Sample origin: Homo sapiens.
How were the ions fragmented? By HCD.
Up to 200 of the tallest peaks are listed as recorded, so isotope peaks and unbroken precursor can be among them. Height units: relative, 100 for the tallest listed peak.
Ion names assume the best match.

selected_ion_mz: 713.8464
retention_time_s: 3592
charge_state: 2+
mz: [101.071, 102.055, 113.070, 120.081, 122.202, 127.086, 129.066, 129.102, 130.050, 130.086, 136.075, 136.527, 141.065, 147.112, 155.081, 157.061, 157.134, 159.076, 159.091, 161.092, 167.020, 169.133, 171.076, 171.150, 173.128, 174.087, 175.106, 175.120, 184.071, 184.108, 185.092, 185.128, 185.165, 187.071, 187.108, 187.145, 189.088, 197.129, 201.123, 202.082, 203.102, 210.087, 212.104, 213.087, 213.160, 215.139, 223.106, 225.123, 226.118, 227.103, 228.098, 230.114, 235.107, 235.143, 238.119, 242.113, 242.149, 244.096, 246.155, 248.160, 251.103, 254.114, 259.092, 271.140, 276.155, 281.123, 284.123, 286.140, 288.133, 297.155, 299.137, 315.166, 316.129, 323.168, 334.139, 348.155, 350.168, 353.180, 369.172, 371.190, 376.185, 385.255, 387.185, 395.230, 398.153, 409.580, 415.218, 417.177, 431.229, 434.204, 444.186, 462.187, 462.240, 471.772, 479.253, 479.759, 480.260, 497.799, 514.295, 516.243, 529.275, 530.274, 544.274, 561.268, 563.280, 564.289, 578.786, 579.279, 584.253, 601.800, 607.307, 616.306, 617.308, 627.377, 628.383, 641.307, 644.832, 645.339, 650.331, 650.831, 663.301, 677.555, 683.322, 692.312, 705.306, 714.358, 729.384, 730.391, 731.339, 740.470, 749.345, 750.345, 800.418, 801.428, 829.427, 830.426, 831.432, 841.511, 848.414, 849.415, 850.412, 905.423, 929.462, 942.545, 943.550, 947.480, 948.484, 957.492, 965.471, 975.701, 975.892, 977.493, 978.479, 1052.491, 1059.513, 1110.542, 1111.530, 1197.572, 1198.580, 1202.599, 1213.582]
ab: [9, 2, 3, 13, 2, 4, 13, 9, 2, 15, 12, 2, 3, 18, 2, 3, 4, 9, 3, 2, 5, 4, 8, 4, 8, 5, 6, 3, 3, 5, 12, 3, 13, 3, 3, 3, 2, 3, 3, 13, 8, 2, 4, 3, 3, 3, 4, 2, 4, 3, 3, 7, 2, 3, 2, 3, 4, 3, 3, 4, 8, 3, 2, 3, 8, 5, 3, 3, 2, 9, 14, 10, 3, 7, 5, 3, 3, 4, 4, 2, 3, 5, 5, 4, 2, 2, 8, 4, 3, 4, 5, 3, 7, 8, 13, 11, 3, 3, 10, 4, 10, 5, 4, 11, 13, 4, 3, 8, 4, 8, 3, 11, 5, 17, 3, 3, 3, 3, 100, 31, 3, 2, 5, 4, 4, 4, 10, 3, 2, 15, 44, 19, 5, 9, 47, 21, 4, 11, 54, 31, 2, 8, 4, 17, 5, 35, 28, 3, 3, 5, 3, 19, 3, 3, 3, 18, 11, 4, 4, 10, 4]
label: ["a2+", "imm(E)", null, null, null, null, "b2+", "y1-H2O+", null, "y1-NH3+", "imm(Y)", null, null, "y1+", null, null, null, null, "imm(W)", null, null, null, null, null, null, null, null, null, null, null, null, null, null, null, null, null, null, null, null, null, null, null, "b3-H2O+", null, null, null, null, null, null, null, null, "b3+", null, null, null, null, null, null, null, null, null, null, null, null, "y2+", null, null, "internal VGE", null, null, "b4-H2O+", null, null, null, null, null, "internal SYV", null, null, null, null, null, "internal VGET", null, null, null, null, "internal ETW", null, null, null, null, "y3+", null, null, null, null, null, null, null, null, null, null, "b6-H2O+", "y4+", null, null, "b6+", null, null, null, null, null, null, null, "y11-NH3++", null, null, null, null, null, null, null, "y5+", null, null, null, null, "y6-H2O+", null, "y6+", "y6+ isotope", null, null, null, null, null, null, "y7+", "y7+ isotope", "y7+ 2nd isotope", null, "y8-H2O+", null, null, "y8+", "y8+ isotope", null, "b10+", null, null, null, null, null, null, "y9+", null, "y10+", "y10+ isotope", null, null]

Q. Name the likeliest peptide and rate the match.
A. AGTSYVVGETWEK [0.99]

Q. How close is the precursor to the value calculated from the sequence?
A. The error is +0.4 ppm relative to the theoretical m/z of 713.8461.